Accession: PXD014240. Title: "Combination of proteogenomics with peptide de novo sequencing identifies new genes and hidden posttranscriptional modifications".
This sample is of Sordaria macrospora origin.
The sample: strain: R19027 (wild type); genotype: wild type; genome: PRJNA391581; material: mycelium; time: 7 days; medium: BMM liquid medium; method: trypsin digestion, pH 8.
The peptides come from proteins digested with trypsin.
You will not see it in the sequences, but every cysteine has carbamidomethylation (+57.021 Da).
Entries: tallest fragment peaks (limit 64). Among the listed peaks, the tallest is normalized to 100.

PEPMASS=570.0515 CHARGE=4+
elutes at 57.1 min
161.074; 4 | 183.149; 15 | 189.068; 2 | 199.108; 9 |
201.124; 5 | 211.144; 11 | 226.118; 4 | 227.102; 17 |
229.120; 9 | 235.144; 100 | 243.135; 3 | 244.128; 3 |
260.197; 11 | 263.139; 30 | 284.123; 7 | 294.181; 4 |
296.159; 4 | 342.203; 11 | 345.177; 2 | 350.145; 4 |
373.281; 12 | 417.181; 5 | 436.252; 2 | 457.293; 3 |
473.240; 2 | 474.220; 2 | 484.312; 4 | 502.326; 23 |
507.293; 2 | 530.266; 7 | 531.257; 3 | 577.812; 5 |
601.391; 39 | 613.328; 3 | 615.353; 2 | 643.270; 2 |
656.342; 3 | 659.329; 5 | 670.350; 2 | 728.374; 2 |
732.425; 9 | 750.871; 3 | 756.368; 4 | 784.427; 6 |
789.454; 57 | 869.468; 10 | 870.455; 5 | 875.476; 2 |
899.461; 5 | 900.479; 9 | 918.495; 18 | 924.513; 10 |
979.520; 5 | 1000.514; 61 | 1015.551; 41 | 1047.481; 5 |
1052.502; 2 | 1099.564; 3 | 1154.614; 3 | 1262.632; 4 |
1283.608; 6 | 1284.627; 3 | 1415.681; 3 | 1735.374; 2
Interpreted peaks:
- a2+, 235.144
- b9-H2O+, 1000.514
- y7+, 789.454
- y9+, 1015.551
- y5+, 601.391
- b2+, 263.139
- y4+, 502.326
- y8+, 918.495
- int(PE), 227.102
- int(PI-CO), 183.149
- y3+, 373.281
- int(PI), 211.144
- y2+, 260.197
- int(VEL), 342.203
- int(PE-CO), 199.108
- y8-H2O+, 900.479
- y6+, 732.425
- int(VE), 229.120
- int(PEG), 284.123
- int(VT), 201.124
- int(EGMV), 417.181
- int(GM-CO), 161.074
- y4-H2O+, 484.312
- int(DK), 244.128
- int(EL), 243.135
- int(MVEL), 473.240
- y12-NH3++, 670.350
- int(TDK), 345.177
- int(GM), 189.068
- int(TDKE), 474.220
First choice: YVTDKEGKPIMPEGMVELIK
Conf.: probable
Molecular formula: C102H169N23O31S2
Mass error: -1.2 ppm
Share of listed intensity explained: 80%
Cleavages seen: 9 of 19
From protein: Uncharacterized protein (SMACR_05570, A0A8S8ZFM4)
Residues: 177-196
Order not fixed by the main ion series: Y1-V2, T3-M11, I19-K20